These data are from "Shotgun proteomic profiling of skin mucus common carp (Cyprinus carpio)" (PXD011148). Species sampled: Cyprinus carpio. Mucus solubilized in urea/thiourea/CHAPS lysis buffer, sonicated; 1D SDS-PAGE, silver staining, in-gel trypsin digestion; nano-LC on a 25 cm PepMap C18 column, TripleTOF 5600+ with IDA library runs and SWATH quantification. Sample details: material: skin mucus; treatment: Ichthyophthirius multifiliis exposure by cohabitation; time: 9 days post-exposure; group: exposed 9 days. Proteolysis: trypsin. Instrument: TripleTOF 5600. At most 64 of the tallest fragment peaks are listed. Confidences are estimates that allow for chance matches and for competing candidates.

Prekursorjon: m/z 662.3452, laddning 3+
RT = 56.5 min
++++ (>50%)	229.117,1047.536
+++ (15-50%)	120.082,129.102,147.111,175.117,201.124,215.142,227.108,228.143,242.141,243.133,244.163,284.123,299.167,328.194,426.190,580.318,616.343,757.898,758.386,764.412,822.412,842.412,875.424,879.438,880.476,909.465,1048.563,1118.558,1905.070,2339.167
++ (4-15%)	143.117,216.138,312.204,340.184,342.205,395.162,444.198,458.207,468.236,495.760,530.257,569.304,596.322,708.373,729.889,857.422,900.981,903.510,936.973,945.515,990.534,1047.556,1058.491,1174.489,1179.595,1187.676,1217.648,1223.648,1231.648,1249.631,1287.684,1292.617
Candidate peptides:
  VEIEGPEIAGPEGGFKMPK (prob. 0.90)
Modified residues: none | Theoretical neutral mass: 1983.9976 Da | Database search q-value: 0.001 | Precursor neutral mass: 1984.014 Da | Residues whose order the peaks leave open: V1-E2, G5-E7, P11-E12, G13-M17
Peak labels: y1 = 147.111, y2 = 244.163, y7 = 764.412, y9^2 = 495.760, y10 = 1047.536, y11 = 1118.558, y12 = 1231.648, y15^2 = 757.898, y16^2 = 822.412, b2 = 229.117, b3 = 342.205, y1-18 = 129.102, a2 = 201.124, internal EGP = 284.123, internal PEI = 340.184, Imm-F = 120.082